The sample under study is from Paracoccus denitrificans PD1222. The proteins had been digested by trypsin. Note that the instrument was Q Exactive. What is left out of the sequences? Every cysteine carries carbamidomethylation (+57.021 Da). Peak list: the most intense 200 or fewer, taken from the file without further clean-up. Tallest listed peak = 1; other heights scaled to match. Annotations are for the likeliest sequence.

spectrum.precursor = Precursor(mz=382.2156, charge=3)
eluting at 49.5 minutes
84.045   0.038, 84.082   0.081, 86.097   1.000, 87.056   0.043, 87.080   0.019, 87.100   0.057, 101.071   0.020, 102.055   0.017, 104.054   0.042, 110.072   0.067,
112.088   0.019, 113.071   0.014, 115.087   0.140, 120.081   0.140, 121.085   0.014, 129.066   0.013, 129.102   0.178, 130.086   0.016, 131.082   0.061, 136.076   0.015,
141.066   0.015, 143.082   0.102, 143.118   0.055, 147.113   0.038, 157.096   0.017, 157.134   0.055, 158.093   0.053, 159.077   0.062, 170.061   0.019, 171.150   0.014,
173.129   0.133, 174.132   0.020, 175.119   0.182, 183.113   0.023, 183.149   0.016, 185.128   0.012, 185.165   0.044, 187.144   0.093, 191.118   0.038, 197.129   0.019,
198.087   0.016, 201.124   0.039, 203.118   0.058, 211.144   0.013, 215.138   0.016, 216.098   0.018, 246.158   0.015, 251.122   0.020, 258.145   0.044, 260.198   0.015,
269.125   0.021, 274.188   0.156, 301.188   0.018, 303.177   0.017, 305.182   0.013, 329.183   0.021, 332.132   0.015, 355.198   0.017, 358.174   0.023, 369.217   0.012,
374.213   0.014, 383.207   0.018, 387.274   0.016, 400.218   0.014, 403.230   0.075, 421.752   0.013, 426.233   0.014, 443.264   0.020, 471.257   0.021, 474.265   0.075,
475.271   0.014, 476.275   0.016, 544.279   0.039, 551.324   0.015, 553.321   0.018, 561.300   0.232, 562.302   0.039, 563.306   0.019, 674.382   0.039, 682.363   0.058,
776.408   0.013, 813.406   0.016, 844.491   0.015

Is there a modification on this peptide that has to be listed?
No, none to report.

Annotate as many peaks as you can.
mz,ion
86.097,imm. L/I
561.300,y5
175.119,y1
274.188,y2
115.087,a2
173.129,internal LS-CO
143.082,b2
403.230,y3
474.265,y4
159.077,internal AS
131.082,internal AS-CO
87.100,imm. L/I isotope
158.093,y1-NH3
258.145,internal SGL
201.124,internal LS
674.382,y6
544.279,y5-NH3
562.302,y5 isotope
84.045,imm. E-H2O
183.113,internal LS-H2O
358.174,b5
471.257,b6
329.183,y6-NH3²⁺
443.264,a6
174.132,internal LS-CO isotope
563.306,y5 2nd isotope
112.088,imm. R-NH3
216.098,internal ASG
102.055,imm. E
198.087,internal ASG-H2O
141.066,internal AS-H2O
844.491,y8
475.271,y4 isotope

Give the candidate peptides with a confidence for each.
{"AAASGLLSAEVR": "very high"}

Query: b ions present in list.
b2, b5 and b6.

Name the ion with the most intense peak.
Peak at m/z 86.097, assigned imm. L/I: the immonium ion of leucine or isoleucine.

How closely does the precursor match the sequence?
The error is +0.2 ppm, given a calculated m/z of 382.2155.

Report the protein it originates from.
Translation initiation factor IF-2 (infB, A1B587), residues 739 to 750.